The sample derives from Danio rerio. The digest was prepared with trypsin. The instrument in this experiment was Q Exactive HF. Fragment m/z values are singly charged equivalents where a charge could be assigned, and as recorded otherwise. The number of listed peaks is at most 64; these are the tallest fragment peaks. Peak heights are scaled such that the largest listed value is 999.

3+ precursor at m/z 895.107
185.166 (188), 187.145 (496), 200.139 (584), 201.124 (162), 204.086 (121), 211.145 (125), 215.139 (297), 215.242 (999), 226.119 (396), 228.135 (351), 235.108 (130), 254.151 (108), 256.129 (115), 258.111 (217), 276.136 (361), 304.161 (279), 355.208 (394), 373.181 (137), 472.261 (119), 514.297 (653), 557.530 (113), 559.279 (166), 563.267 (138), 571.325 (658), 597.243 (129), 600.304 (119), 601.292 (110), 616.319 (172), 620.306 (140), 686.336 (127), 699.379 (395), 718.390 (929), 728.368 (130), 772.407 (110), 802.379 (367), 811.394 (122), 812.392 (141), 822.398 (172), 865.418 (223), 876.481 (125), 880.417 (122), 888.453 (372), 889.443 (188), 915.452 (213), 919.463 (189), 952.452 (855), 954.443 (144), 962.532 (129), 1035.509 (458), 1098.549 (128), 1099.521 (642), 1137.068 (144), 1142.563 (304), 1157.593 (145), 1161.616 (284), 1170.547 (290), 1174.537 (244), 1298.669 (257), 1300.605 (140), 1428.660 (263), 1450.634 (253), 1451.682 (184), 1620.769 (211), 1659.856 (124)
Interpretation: NLPQFVSNELLEEAFSM[Oxidation]FGPIER, probability 0.99
Formula: C121H183N29O38S
Share of listed intensity explained: 42%
Bonds covered: 13 of 22
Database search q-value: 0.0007
From protein: Non-POU domain-containing octamer-binding protein isoform X1 (nono, A0AC58JHG1)
Species: Danio rerio
Order taken from the database: N1-L2, P3-F5, S7-L10, P20-I21, E22-R23
Annotation: {"a2": 200.139, "b2": 228.135, "y2": 304.161, "y4": 514.297, "y5": 571.325, "b5": 600.304, "b6": 699.379, "y6": 718.390, "y7": 865.418, "y8-CH4SO": 888.453, "p-NH3³⁺": 889.443, "y8": 952.452, "y9": 1099.521, "b10": 1142.563, "y10": 1170.547, "y12": 1428.660}